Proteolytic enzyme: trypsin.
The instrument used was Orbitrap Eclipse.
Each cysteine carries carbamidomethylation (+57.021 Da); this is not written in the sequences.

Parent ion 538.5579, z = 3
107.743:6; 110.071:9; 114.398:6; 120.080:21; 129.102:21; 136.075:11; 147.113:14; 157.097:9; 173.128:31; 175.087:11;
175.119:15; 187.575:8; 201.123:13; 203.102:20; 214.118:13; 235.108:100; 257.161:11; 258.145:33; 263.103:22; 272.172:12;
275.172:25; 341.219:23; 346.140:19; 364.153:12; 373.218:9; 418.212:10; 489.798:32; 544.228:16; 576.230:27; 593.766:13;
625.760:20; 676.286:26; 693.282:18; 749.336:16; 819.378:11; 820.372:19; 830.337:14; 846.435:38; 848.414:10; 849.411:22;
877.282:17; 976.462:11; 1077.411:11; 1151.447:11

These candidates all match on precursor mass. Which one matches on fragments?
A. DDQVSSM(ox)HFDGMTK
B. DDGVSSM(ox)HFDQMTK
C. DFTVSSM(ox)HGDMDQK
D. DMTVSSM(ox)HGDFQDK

DFTVSSM(ox)HGDMDQK, listed as C.

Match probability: 99%
Peak identities:
- y1, 147.11
- y2, 275.17
- y6, 693.28
- y7, 830.34
- y10, 1151.45
- y10++, 576.23
- y11++, 625.76
- y12++, 676.29
- b2, 263.10
- b3, 364.15
- y1-H2O, 129.10
- y2-H2O, 257.16
- y2-NH3, 258.15
- y10-CH4SO++, 544.23
- y11-CH4SO++, 593.77
- b3-H2O, 346.14
- a2, 235.11
- int. TV-CO, 173.13
- int. TV, 201.12
- Imm-H, 110.07
- Imm-F, 120.08